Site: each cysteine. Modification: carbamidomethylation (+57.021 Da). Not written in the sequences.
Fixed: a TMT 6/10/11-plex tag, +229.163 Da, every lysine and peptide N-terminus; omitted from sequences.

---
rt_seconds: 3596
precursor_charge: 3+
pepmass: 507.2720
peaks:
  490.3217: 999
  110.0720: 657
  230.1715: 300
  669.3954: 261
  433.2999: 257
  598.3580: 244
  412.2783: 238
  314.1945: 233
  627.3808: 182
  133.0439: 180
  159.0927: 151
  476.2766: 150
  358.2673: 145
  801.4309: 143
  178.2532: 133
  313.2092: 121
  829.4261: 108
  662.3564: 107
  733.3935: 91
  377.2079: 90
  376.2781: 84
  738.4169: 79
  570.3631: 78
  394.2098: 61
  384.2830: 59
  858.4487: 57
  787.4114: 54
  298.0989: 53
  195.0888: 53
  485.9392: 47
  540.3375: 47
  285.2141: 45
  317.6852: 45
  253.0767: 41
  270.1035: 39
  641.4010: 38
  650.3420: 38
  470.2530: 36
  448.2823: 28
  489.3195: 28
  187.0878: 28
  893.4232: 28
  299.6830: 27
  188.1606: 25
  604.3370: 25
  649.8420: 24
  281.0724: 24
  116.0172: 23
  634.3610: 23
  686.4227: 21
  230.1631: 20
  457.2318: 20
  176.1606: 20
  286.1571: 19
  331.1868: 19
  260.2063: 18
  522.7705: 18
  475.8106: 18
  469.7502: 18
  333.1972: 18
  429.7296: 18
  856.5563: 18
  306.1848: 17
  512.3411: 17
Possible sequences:
1) M[Oxidation]VWACHGGK: high
PTMs: oxidation on M1
Theoretical neutral mass: 1518.7841 Da
Intensity explained: 79%
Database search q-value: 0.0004
Protein: Formate dehydrogenase (Dhaf_1509, B8FP36)
Residues: 141-149
Species: Desulfitobacterium hafniense
Precursor neutral mass: 1518.794 Da
Order taken from the database: none
Explained peaks: 110.0720 imm(H); 133.0439 imm(C(cam)); 159.0927 imm(W); 195.0888 int(HG); 230.1715 cleaved tag; 270.1035 int(CH-CO); 286.1571 int(VW); 298.0989 int(CH); 314.1945 y4^2; 358.2673 y1-H2O; 376.2781 y1; 377.2079 b1; 394.2098 y5^2; 412.2783 b2-CH4SO; 429.7296 y6^2; 433.2999 y2; 448.2823 a2; 476.2766 b2; 485.9392 prec-CH4SO^3; 490.3217 y3; 522.7705 y7^2; 598.3580 b3-CH4SO; 627.3808 y4; 634.3610 a3; 662.3564 b3; 669.3954 b4-CH4SO; 733.3935 b4; 787.4114 y5; 829.4261 b5-CH4SO; 858.4487 y6; 893.4232 b5

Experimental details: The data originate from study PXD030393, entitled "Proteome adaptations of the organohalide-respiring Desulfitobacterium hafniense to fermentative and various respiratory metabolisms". In terms of species, the sample is from Desulfitobacterium hafniense DCB-2. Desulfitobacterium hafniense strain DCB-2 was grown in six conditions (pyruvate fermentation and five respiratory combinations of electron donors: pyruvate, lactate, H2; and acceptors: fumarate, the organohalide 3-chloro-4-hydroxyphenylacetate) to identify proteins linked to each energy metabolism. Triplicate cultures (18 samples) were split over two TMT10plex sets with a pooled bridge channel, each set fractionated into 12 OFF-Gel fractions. Experimental condition: strain: DCB-2; material: cells; extract: OFF-Gel peptide fraction; fraction: 12. Digestion enzyme: trypsin. How were the spectra acquired? On Orbitrap Fusion Lumos, using HCD.